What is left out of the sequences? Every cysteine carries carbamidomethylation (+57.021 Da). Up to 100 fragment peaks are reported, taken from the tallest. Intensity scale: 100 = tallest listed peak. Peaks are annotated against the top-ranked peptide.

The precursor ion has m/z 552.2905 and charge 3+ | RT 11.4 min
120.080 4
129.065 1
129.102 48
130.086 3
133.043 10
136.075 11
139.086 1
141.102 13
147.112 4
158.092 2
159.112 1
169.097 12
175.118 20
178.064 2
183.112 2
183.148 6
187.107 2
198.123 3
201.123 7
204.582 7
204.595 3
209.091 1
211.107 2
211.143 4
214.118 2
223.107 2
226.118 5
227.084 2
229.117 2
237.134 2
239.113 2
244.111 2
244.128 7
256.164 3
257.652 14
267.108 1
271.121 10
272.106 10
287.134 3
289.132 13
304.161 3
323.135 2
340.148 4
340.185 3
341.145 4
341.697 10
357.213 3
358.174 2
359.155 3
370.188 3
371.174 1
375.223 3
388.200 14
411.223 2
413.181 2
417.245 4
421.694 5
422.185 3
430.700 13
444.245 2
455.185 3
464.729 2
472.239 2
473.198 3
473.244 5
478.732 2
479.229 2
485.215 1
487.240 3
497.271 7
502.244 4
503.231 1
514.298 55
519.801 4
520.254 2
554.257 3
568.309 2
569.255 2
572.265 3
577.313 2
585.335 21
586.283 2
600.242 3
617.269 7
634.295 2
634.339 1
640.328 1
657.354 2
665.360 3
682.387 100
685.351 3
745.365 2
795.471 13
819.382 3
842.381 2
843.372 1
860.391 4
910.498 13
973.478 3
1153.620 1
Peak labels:
175.118  y1 +R
304.161  y2 +E
417.245  y3 +I
514.298  y4 +P
257.652  y4^2
585.335  y5 +A
682.387  y6 +P
341.697  y6^2
795.471  y7 +L
910.498  y8 +D
519.801  y9^2 +K
1153.620  y10 +N[Deamidated]
577.313  y10^2
634.339  y11^2 +N
289.132  b2 +CK
388.200  b3 +V
502.244  b4 +N
617.269  b5 +N[Deamidated]
745.365  b6 +K
860.391  b7 +D
430.700  b7^2
973.478  b8 +L
487.240  b8^2
158.092  y1-NH3
287.134  y2-NH3
497.271  y4-NH3
568.309  y5-NH3
665.360  y6-NH3
271.121  b2-H2O
272.106  b2-NH3
370.188  b3-H2O
371.174  b3-NH3
485.215  b4-NH3
600.242  b5-NH3
842.381  b7-H2O
843.372  b7-NH3
421.694  b7-H2O^2
422.185  b7-NH3^2
478.732  b8-NH3^2
133.043  a1
141.102  int PA-CO
169.097  int PA
183.148  int LP-CO
201.123  int DL-CO
211.143  int LP
214.118  int VN
229.117  int DL
244.128  int N[Deamidated]K
340.185  int PIE
357.213  int KDL
358.174  int NN[Deamidated]K
359.155  int N[Deamidated]KD
411.223  int APIE
472.239  int N[Deamidated]KDL
473.198  int NN[Deamidated]KD
Candidate sequences:
1. CKVNN[Deamidated]KDLPAPIER - 98%
Molecular formula: C70H119N21O23S
Precursor mass error: -0.7 ppm
Bonds covered: 12 of 13
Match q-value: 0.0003
Measured neutral mass: 1653.850 Da

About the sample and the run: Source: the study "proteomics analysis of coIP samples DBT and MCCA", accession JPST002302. Sample source (organism): Mus musculus. Conditions of this sample: genotype: wild type; treatment: anti-MCCA antibody pull-down. Proteins were cut into peptides with trypsin. Note that the data were acquired on Q Exactive with HCD fragmentation.